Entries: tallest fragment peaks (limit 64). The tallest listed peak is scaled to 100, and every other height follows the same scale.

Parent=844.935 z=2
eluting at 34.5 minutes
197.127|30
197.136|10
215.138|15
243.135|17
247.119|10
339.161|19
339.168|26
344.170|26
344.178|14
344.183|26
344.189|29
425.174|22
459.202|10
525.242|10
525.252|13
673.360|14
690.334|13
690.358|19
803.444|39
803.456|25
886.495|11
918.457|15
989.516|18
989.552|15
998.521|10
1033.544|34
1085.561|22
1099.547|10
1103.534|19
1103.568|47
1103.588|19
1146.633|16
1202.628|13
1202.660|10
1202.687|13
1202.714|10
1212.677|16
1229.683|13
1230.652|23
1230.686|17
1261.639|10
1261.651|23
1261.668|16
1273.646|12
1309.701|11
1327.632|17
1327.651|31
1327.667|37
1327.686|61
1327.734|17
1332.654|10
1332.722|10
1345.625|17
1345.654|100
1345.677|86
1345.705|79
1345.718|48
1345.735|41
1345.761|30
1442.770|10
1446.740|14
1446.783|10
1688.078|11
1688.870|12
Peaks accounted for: 247.12 y2; 344.18 y3; 459.20 y4; 673.36 y6; 886.50 y8; 1033.54 y9; 1146.63 y10; 1261.64 y11; 1332.65 y12; 1446.74 y13; 243.14 b2; 1230.65 b11; 1345.68 b12; 1442.77 b13; 339.17 b3-H2O; 525.24 b5-H2O; 998.52 b9-H2O; 1099.55 b10-H2O; 1212.68 b11-H2O; 1327.67 b12-H2O; 215.14 a2; 1202.66 a11; 1688.87 p
Possible identities: {"ELNADLFRGTLDPVE": "secure, 99%"}
Mods: none
Molecular formula: C74H117N19O26
Calculated monoisotopic mass: 1687.8417 Da
Explained intensity: 30%
Bonds covered: 10 of 14
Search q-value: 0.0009
Protein: Heat shock cognate 71 kDa protein (HSPA8, P11142)
Precursor neutral mass: 1687.855 Da
Order not fixed by the main ion series: E1-L2, R8-G9, T10-L11, V14-E15

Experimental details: In terms of species, the sample is from Homo sapiens. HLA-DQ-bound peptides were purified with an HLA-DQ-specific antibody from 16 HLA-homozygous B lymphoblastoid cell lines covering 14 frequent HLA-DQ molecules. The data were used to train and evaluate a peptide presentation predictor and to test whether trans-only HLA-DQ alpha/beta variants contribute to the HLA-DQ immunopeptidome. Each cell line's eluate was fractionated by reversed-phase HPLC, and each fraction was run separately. Experimental condition: run type: fraction series; strain: IHW09063; material: HLA-homozygous B lymphoblastoid cells; medium: RPMI with 15% fetal bovine serum and sodium pyruvate; extract: HLA-DQ-bound peptides (SPVL3 antibody affinity eluate); fraction: RP-HPLC fraction 23. Digestion enzyme: none used. Source instrument: TripleTOF 5600.